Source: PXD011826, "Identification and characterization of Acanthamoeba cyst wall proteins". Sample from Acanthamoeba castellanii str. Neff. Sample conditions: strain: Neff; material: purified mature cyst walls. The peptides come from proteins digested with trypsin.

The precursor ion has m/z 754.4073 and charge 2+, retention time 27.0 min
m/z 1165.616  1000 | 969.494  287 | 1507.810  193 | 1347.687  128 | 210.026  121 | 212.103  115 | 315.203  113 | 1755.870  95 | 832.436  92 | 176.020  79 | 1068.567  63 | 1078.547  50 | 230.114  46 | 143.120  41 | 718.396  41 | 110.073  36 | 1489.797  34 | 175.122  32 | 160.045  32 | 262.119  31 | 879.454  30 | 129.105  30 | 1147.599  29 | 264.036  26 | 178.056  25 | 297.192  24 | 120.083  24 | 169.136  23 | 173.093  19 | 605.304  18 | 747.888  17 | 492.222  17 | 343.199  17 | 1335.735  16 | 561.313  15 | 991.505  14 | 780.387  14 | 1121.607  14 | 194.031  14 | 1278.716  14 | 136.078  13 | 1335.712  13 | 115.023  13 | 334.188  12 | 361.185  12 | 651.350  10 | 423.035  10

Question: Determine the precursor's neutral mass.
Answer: Result 1506.800 Da; calc: (m/z − 1.00728) × 2.

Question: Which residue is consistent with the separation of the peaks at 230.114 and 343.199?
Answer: Gap: 113.085 | Match: leucine or isoleucine (L/I) | Residue mass: 113.084

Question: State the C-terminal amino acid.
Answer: The residue is arginine (R).

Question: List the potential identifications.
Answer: ATGIPVHNLLMGER [0.99]

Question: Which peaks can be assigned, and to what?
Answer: 110.073 (Imm-H), 173.093 (b2), 175.122 (y1), 212.103 (b3-H2O), 230.114 (b3), 315.203 (a4), 334.188 (PVH internal), 343.199 (b4), 361.185 (y3), 492.222 (y4), 561.313 (PVHNL internal), 605.304 (y5), 718.396 (y6), 832.436 (y7), 969.494 (y8), 1068.567 (y9), 1147.599 (y10-H2O), 1165.616 (y10), 1278.716 (y11), 1335.712 (y12), 1507.810 (parent)

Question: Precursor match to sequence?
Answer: The calculated m/z is 754.4061, so the error is +1.6 ppm.

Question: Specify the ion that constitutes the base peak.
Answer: Peak at m/z 1165.616, assigned y10: the last 10 residues (PVHNLLMGER), charge 1+.

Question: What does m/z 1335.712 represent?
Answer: The ion at m/z 1335.712 is y12, corresponding to the last 12 residues (GIPVHNLLMGER), charge 1+.

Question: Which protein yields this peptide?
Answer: ATPase with chaperone activity, putative (ACA1_369850, L8GZ67), residues 439 to 452.